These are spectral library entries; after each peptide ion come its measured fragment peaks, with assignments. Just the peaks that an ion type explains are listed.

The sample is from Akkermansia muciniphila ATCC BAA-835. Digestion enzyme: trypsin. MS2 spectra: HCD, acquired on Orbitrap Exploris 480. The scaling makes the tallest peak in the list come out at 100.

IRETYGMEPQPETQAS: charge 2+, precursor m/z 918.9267
226.12  12 internal PQ,
227.10  12 internal EP,
230.11  12 internal TQ,
287.13  5 y3-H2O,
301.15  6 internal TQA,
305.15  5 y3,
310.14  9 internal PET-H2O,
328.15  9 internal PET,
406.19  7 y4,
452.21  4 internal EPQP,
456.21  16 internal QPET,
500.28  3 b4,
527.25  16 internal PETQA,
614.28  8 y6-H2O,
615.27  5 y6-NH3,
632.29  44 y6,
663.34  7 b5,
681.32  4 internal PQPETQ,
716.33  3 b12^2+,
720.37  3 b6,
766.86  4 b13^2+,
821.88  3 b14-H2O^2+,
823.41  5 a7,
851.41  18 b7,
857.40  17 y8,
866.41  7 b15^2+,
952.46  11 a8,
980.45  73 b8,
1077.50  3 b9,
1177.57  20 a10,
1187.55  3 b10-H2O,
1205.56  100 b10,
1431.66  17 b12,
1532.70  7 b13
Confidence: confident